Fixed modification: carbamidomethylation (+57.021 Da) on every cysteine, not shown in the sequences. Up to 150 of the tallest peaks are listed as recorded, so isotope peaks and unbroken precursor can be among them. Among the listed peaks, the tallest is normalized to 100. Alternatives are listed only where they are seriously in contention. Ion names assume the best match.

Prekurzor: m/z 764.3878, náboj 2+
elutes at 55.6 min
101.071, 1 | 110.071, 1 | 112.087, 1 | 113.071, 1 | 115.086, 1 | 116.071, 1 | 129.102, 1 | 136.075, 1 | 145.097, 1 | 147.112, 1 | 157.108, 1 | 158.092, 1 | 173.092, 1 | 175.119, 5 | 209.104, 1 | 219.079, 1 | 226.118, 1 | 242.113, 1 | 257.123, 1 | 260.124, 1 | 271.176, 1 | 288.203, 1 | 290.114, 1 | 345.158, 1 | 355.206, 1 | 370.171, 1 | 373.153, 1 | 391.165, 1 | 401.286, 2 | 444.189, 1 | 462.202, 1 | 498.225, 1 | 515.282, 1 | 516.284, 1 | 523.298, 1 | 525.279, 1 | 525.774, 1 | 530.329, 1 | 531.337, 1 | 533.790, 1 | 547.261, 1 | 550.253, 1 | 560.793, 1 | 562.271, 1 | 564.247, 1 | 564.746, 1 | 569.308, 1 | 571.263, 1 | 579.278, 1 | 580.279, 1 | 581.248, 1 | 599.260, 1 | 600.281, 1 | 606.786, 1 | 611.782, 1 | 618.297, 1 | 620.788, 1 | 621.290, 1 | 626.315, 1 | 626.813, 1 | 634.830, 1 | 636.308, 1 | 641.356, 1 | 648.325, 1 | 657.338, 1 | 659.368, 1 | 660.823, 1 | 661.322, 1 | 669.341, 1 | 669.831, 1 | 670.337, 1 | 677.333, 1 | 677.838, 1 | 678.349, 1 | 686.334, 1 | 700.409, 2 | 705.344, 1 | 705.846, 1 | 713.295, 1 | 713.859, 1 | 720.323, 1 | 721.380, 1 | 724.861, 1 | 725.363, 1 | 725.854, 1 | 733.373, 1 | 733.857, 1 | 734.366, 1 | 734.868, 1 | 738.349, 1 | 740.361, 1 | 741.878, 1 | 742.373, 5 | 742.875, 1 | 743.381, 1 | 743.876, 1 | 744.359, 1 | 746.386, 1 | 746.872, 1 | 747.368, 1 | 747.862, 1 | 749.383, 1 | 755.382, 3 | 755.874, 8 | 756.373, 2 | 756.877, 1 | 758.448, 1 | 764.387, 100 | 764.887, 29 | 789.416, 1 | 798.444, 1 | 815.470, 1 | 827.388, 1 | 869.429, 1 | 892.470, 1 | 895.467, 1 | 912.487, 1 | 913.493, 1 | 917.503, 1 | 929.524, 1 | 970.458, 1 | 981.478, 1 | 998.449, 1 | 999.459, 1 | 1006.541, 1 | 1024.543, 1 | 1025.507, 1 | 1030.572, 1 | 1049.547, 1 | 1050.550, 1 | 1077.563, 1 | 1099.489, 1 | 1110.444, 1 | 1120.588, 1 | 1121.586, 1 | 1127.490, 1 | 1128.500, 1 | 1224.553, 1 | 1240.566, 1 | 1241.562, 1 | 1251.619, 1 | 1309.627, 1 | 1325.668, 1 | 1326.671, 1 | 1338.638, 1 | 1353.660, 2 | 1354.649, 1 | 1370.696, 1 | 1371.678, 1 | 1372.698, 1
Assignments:
mz,ion
110.071,imm(H)
112.087,imm(R-17)
145.097,a2
157.108,y1-18
158.092,y1-17
173.092,b2
175.119,y1
209.104,int(AH)
219.079,int(SM)
242.113,b3-18
260.124,b3
271.176,y2-17
288.203,y2
373.153,b4-18
391.165,b4
401.286,y3
444.189,b5-18
462.202,b5
525.279,y8-17^2+
530.329,y4
531.337,y4 M+1
533.790,y8^2+
560.793,y9-17^2+
564.247,b10^2+
564.746,b10^2+ M+1
569.308,y9^2+
571.263,a6
581.248,b6-18
599.260,b6
611.782,b11-18^2+
620.788,b11^2+
621.290,b11^2+ M+1
626.315,y10-17^2+
626.813,y10-17^2+ M+1
634.830,y10^2+
641.356,y5-18
659.368,y5
669.341,y11-18^2+
669.831,y11-17^2+
670.337,y11-17^2+ M+1
677.333,b12^2+
677.838,b12^2+ M+1
678.349,y11^2+
705.344,y12-17^2+
705.846,y12-17^2+ M+1
713.295,b7
713.859,y12^2+
755.382,p-18^2+
755.874,p-17^2+
756.373,p-17^2+ M+1
756.877,p-17^2+ M+2
764.387,p^2+
764.887,p^2+ M+1
798.444,y6-17
815.470,y6
912.487,y7-17
913.493,y7-17 M+1
929.524,y7
998.449,b9
999.459,b9 M+1
1049.547,y8-17
1050.550,y8-17 M+1
1099.489,a10
1120.588,y9-17
1121.586,y9-17 M+1
1127.490,b10
1128.500,b10 M+1
1240.566,b11
1241.562,b11 M+1
1251.619,y10-17
1325.668,a12
1326.671,a12 M+1
1353.660,b12
Best hit: TASMAHNREELLR 0.99
PTMs: none | Theoretical neutral mass: 1526.7624 Da | Share of listed intensity explained: 86% | Bonds covered: 12 of 12 | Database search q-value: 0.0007 | Neutral mass: 1526.761 Da | Order not shown by the fragments: none

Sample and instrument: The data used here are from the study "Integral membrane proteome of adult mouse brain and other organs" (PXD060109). Species of origin: Mus musculus. The sample: genotype: wild type; material: lung; extract: integral membrane fraction (carbonate-extracted); time: adult. Cleavage enzyme: trypsin.